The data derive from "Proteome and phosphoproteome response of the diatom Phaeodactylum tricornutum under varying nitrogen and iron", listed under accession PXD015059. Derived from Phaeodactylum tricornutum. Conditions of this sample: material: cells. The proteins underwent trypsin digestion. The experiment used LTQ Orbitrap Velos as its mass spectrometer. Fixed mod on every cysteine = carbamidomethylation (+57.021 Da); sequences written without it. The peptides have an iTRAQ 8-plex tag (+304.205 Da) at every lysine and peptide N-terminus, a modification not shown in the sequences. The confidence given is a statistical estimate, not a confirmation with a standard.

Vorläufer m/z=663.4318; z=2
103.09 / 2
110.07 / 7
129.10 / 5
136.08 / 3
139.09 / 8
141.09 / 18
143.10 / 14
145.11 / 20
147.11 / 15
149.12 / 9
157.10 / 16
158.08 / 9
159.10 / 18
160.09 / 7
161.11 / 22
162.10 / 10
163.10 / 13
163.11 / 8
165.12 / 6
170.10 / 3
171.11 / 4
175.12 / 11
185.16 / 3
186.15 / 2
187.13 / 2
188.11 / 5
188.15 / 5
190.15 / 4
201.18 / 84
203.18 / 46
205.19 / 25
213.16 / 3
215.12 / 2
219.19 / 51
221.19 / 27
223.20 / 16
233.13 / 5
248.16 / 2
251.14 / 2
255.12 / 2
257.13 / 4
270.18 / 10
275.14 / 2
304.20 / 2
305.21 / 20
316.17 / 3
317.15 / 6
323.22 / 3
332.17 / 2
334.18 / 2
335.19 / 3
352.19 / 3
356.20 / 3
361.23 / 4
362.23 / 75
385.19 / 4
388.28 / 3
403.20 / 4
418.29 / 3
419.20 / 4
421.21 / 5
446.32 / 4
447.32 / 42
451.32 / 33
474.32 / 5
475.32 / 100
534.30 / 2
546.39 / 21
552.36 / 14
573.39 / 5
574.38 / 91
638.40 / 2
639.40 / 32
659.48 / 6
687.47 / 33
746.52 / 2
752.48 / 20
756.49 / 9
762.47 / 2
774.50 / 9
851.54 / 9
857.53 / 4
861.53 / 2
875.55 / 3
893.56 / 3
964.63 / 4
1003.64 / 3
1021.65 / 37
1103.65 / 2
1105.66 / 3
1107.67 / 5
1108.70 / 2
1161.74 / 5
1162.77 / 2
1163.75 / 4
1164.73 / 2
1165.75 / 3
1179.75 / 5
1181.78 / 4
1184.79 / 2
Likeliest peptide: GLVISTK, probability 99%
Modifications: only the fixed ones
Chemical formula: C46[13C]14H108N14[15N]2O16
Calculated monoisotopic mass: 1324.8540 Da
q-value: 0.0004
Fragment annotation: internal LV-28 = 185.16, internal LV = 213.16, whole tag = 305.21, b1 = 362.23, a2 = 447.32, y1 = 451.32, b2 = 475.32, a3 = 546.39, y2 = 552.36, b3 = 574.38, y3 = 639.40, b4 = 687.47, y4 = 752.48, b5-18 = 756.49, b5 = 774.50, y5 = 851.54, b6-18 = 857.53, b6 = 875.55, y6 = 964.63